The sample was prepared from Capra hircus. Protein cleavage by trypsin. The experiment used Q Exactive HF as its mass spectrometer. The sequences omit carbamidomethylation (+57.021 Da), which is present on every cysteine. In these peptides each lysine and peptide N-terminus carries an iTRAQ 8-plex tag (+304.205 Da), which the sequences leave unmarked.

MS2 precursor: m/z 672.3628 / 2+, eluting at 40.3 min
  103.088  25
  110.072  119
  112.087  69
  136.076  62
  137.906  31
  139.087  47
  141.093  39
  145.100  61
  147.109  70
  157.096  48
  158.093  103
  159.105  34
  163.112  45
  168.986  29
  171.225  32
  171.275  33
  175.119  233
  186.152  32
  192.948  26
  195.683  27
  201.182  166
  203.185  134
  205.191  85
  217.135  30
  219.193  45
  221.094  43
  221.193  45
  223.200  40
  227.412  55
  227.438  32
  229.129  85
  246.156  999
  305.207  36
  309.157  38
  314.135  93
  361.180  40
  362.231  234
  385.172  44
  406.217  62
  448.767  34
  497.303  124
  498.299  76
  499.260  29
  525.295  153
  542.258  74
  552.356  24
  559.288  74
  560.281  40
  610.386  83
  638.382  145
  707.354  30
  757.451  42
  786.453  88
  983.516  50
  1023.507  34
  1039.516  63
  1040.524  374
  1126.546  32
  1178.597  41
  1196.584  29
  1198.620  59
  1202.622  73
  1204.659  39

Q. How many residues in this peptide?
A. Length: 9 residues.

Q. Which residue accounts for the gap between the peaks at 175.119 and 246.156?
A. For a gap of 71.037, the match is alanine (A), with residue mass 71.037.

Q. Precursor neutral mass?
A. The neutral mass is 1342.711 Da, from (m/z − 1.00728) × 2.

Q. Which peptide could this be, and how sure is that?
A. GYLFPTDAR, probability 99%

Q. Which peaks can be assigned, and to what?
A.
m/z 112.087: immonium R-NH3
m/z 136.076: immonium Y
m/z 158.093: y1-NH3
m/z 175.119: y1
m/z 229.129: y2-NH3
m/z 246.156: y2
m/z 314.135: int PTD
m/z 361.180: y3
m/z 362.231: b1
m/z 385.172: int PTDA
m/z 497.303: a2
m/z 525.295: b2
m/z 542.258: y5-NH3
m/z 559.288: y5
m/z 610.386: a3
m/z 638.382: b3

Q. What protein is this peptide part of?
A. 7-dehydrocholesterol reductase (DHCR7, A0A452EN35), residues 199 to 207; the same sequence is also encoded elsewhere (other genes: 3).

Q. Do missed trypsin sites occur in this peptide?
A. Count: 0.

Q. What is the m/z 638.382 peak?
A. The ion observed at m/z 638.382 is b3. It represents the first 3 residues (GYL), charge 1+.

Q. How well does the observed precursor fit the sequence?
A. The calculated m/z equals 672.3667; accordingly, the error equals -5.8 ppm.